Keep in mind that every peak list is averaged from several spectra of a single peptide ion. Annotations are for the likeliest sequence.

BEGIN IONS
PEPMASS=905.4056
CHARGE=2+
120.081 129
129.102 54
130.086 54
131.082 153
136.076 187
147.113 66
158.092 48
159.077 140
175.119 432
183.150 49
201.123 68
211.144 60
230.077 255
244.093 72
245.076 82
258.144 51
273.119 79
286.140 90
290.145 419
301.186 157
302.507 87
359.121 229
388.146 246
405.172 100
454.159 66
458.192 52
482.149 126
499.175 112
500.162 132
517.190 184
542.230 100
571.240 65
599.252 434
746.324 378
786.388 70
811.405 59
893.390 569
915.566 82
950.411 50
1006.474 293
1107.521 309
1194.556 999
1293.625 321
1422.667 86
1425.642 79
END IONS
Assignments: y1+ +R = 175.119, y2+ +D = 290.145, y3+ +D = 405.172, y4+ +H = 542.230, y5+ +G = 599.252, y6+ +F = 746.324, y7+ +F = 893.390, y8+ +L = 1006.474, y9+ +T = 1107.521, y10+ +S = 1194.556, y11+ +V = 1293.625, y12+ +E = 1422.667, b2+ +SA = 159.077, b3+ +N = 273.119, b4+ +D = 388.146, b5+ +E = 517.190, y1-NH3+ = 158.092, b5-H2O+ = 499.175, b5-NH3+ = 500.162, a2+ = 131.082, internal ND = 230.077, internal DE = 245.076, internal NDE = 359.121, internal NDEV = 458.192, immonium F = 120.081
Best candidate: SANDEVSTLFFGHDDR
Est. probability: 0.99
Elemental formula: C77H112N22O29
Share of listed intensity explained: 80%
From protein: Uncharacterized serine protease YdgD (ydgD, P76176)
Protein positions: 29-44
Residues the ladder does not order: S1-A2

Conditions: Species: Escherichia coli. Ions fragmented via HCD.